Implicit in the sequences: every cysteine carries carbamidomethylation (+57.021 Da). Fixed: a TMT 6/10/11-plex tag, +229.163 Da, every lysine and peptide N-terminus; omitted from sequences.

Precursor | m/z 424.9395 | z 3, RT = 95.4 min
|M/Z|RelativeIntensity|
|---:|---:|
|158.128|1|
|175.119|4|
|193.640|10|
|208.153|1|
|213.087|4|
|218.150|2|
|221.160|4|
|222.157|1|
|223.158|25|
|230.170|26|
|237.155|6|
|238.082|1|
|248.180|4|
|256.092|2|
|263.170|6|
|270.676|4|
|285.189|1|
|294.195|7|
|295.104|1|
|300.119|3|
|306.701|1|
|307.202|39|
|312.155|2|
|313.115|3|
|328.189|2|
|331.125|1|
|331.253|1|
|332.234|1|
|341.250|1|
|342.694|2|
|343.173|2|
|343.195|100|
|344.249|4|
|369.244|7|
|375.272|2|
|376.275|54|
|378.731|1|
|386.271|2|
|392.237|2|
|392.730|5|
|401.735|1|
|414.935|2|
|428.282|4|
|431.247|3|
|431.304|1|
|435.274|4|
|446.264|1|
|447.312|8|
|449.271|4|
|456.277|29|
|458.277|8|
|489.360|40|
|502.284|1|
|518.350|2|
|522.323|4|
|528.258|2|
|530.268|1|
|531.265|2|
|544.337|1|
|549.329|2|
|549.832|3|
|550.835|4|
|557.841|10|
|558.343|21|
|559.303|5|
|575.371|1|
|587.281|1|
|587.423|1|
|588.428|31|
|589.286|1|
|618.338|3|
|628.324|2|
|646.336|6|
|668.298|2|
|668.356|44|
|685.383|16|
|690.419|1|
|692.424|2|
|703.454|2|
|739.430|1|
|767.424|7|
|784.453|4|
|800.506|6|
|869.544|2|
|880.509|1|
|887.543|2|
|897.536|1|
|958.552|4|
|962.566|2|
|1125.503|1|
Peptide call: RSPDVLK
Confidence: 0.99
Modifications: only the fixed ones
Theoretical neutral mass: 1271.7967 Da
Intensity explained: 62%
Bonds covered: 6 of 6
Organism: Homo sapiens
Measured neutral mass: 1271.797 Da
Peak identities:
- 343.195: b4++
- 376.275: y1+
- 668.356: b4-NH3+
- 489.360: y2+
- 588.428: y3+
- 456.277: b2-NH3+
- 230.170: whole tag
- 685.383: b4+
- 193.640: b1++
- 767.424: b5-NH3+
- 237.155: b2++
- 800.506: y5+
- 392.730: b5++
- 784.453: b5+
- 213.087: internal PD
- 449.271: b6++
- 300.119: internal SPD
- 887.543: y6+
- 386.271: b1+
- 703.454: y4+
- 328.189: internal DVL
- 312.155: internal PDV
- 869.544: a6+
- 897.536: b6+
- 880.509: b6-NH3+

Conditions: The specimen is from Homo sapiens. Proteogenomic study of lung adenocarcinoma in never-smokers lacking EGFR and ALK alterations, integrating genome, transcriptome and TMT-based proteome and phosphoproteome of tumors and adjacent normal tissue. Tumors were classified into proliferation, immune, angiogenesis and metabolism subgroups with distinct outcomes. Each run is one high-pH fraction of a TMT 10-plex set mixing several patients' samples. Sample details: material: lung tissue; clinical group: never-smoker lung adenocarcinoma without EGFR or ALK alteration; extract: tryptic peptides, high-pH reversed-phase fraction, global proteome; fraction: 22. Proteins were subjected to digestion with trypsin. Instrument: Q Exactive, HCD.